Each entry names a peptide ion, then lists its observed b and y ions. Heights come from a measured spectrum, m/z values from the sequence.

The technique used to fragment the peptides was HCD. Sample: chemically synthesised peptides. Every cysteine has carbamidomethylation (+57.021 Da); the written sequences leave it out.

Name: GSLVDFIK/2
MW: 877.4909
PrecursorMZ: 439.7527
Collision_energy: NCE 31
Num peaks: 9
145.061 16 b2
147.113 26 y1
258.145 6 b3
260.197 24 y2
367.726 2 y6 2+
407.265 24 y3
522.292 51 y4
621.361 100 y5
734.445 25 y6

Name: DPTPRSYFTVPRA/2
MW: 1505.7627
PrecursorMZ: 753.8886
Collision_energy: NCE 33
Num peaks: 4
343.209 2 y3
597.325 4 y10 2+
696.375 100 y12 2+
940.489 2 y8

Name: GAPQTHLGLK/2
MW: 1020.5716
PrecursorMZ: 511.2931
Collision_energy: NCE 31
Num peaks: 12
129.066 3 b2
147.113 3 y1
226.119 6 b3
317.218 3 y3
430.302 2 y4
447.264 100 y8 2+
482.782 2 y9 2+
567.361 2 y5
668.409 10 y6
796.468 5 y7
875.473 1 b9
893.520 8 y8

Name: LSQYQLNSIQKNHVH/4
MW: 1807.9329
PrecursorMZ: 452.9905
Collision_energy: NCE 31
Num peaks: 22
156.077 100 y1
201.123 10 b2
255.145 13 y2
317.675 2 y5 2+
329.182 16 b3
381.704 6 y6 2+
392.204 6 y3
438.246 9 y7 2+
481.762 25 y8 2+
492.245 16 b4
494.260 3 y12 3+
506.247 8 y4
538.783 28 y9 2+
595.325 23 y10 2+
620.304 9 b5
634.342 12 y5
659.355 4 y11 2+
733.388 2 b6
740.886 9 y12 2+
762.401 11 y6
875.485 3 y7
962.517 3 y8

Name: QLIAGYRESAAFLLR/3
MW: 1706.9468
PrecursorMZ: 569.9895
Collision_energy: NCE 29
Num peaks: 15
175.119 5 y1
242.150 10 b2
288.203 1 y2
355.234 3 b3
401.287 4 y3
531.806 1 y9 2+
548.355 6 y4
613.338 7 y10 2+
619.393 5 y5
641.849 55 y11 2+
677.367 100 y12 2+
690.430 2 y6
733.909 83 y13 2+
777.462 1 y7
790.451 7 y14 2+

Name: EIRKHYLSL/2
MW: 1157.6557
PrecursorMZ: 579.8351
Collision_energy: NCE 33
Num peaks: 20
110.071 10 immonium H
132.102 13 y1
219.134 64 y2
243.134 4 b2
332.218 11 y3
332.698 7 b5 2+
399.235 14 b3
414.230 57 b6 2+
458.772 7 y7 2+
470.772 100 b7 2+
495.281 4 y4
514.288 65 b8 2+
515.314 25 y8 2+
527.330 32 b4
632.340 7 y5
664.389 58 b5
760.435 5 y6
827.452 45 b6
916.536 6 y7
940.536 25 b7